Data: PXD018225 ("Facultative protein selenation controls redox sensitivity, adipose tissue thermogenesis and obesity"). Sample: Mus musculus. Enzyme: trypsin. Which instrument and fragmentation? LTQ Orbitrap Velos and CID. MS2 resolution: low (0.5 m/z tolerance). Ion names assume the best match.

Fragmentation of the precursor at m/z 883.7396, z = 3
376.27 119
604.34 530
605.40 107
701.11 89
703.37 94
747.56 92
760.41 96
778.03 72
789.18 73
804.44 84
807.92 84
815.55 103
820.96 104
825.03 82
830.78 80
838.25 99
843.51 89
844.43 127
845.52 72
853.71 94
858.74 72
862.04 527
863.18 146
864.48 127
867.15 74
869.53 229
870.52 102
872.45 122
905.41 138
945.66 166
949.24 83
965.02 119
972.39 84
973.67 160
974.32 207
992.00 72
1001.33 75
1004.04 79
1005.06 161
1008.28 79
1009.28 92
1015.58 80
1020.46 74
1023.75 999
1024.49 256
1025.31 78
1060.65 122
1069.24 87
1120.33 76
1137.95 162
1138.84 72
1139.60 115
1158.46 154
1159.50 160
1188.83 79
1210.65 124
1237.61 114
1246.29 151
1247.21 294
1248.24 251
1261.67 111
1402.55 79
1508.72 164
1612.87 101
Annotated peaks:
* 1023.75 = b(15)++
* 604.34 = y(2)
* 974.32 = b(14)++
* 945.66 = b(13)++
* 1137.95 = b(16)++
* 1158.46 = b(8)
* 376.27 = y(1)
* 965.02 = b(14)-H2O++
* 605.40 = y(2) isotope
* 815.55 = b(11)++
* 760.41 = y(4)
* 703.37 = y(3)
* 843.51 = b(5)
* 972.39 = b(6)
* 1020.46 = y(6)
Best candidate: [+229.1629]-TYADYESVNEC[+125.0477]MEGVC[+125.0477]K[+229.1629] (99%)
Modifications: a TMT 6/10/11-plex tag on the N-terminus, N-ethylmaleimide on C11, N-ethylmaleimide on C16 and a TMT 6/10/11-plex tag on K17; Chemical formula: C108[13C]8H175N23[15N]2O39S3; Calculated mass: 2648.1850 Da; Precursor mass error: +4.5 ppm; From protein: Enhancer of rudimentary homolog (Erh, P84089); Location: 18-34; Measured neutral mass: 2648.197 Da; Order taken from the database: T1-Y5, S7-V8, N9-C11, M12-E13